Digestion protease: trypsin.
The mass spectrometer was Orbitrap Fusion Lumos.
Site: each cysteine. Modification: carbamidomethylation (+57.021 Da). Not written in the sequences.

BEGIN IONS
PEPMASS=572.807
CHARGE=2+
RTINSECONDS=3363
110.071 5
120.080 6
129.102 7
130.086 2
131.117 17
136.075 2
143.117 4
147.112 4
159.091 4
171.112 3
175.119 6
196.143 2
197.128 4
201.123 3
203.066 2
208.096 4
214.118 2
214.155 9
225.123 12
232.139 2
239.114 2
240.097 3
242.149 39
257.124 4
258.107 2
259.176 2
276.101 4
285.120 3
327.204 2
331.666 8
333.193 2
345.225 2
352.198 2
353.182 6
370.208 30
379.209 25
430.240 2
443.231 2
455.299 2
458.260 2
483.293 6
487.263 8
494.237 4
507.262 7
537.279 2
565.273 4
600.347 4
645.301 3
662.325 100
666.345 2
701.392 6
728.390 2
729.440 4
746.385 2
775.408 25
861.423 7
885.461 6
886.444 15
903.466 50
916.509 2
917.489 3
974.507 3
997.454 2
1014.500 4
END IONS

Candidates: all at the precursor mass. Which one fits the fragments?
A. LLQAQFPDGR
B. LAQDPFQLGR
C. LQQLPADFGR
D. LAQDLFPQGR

Answer: C

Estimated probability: 99%
Assigned peaks: y6 (662.325) | y8 (903.466) | b2 (242.149) | b3 (370.208) | y7 (775.408) | y3 (379.209) | y8-NH3 (886.444) | b2-NH3 (225.123) | a2 (214.155) | y6^2+ (331.666) | y9-H2O^2+ (507.262) | b3-NH3 (353.182) | y8-H2O (885.461) | y1 (175.119) | imm(F) (120.080) | b4 (483.293) | y9-NH3 (1014.500) | internal QQ (257.124) | y5 (565.273) | y4 (494.237) | y6-NH3 (645.301) | y2 (232.139) | b3-H2O (352.198) | y8-H2O^2+ (443.231) | a4 (455.299)